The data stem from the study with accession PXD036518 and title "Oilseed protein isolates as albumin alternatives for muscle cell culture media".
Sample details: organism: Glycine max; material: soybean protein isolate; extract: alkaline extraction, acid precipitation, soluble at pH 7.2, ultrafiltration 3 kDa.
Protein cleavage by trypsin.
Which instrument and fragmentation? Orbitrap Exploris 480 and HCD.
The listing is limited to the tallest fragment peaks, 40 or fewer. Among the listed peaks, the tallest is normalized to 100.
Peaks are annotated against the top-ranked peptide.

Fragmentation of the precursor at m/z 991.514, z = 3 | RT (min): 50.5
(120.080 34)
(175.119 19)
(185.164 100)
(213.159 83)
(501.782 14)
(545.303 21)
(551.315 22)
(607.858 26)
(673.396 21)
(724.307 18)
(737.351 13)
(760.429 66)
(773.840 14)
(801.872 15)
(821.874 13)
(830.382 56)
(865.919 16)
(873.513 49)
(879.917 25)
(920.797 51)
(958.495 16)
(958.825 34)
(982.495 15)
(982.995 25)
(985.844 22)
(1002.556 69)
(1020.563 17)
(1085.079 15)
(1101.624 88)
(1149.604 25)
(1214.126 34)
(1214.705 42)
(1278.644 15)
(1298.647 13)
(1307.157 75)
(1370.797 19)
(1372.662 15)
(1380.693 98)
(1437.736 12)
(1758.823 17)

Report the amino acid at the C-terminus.
Arginine, R.

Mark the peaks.
* 120.080 = immonium F
* 175.119 = y1+
* 185.164 = a2+
* 213.159 = b2+
* 501.782 = y8++
* 545.303 = y4+
* 551.315 = y9++
* 607.858 = y10++
* 673.396 = y5+
* 737.351 = b12++
* 760.429 = y6+
* 801.872 = b13++
* 821.874 = b14-NH3++
* 830.382 = b14++
* 873.513 = y7+
* 879.917 = b15++
* 920.797 = y23+++
* 958.495 = y24+++
* 958.825 = y24+++ M+1
* 985.844 = p-NH3+++
* 1002.556 = y8+
* 1020.563 = y17++
* 1085.079 = y18++
* 1101.624 = y9+
* 1149.604 = y19++
* 1214.126 = y20++
* 1214.705 = y10+
* 1278.644 = y21++
* 1298.647 = y22-NH3++
* 1307.157 = y22++
* 1370.797 = y12+
* 1380.693 = y23++
* 1758.823 = b15+

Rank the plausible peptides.
VLFGEEEEQRQQEGVIVELSKEQIR
Match confidence: 0.99